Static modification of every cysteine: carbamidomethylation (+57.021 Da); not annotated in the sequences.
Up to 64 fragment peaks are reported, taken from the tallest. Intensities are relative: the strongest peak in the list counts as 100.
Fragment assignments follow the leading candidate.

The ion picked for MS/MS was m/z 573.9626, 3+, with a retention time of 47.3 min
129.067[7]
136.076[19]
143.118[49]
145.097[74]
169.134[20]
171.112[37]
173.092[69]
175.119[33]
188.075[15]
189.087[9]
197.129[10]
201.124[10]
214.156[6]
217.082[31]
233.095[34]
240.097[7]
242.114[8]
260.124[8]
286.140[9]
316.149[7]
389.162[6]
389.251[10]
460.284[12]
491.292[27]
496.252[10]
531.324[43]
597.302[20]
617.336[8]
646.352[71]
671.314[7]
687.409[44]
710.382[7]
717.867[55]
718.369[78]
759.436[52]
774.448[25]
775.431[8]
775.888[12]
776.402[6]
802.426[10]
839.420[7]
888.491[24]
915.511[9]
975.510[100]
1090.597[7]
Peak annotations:
175.12 y1 +R
496.25 y4 +SAY
597.30 y5 +T
710.38 y6 +I
839.42 y7 +E
717.87 y12 2+
171.11 b2 +VA
286.14 b3 +D
143.12 a2
136.08 immonium Y
718.37 y12 2+ M+1
Rank 1: VADPVQRDEITSAYR (0.99)
Modified residues: none; Chemical formula: C73H118N22O26; Calculated monoisotopic mass: 1718.8588 Da; Mass error: +4.2 ppm; Intensity explained: 29%
Probable co-eluting peptide: TASELDAATLR, charge 2, m/z 574.30; its peaks: b2 173.09, b3 260.12, y3 389.25, y4 460.28, y5 531.32, y6 646.35, y7 759.44, y9 975.51

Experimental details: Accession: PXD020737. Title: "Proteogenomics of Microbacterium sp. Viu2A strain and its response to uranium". In terms of species, the sample is from Microbacterium sp. Recorded for this sample: strain: Viu2A. Digestion enzyme: trypsin. For these measurements the instrument was Q Exactive HF.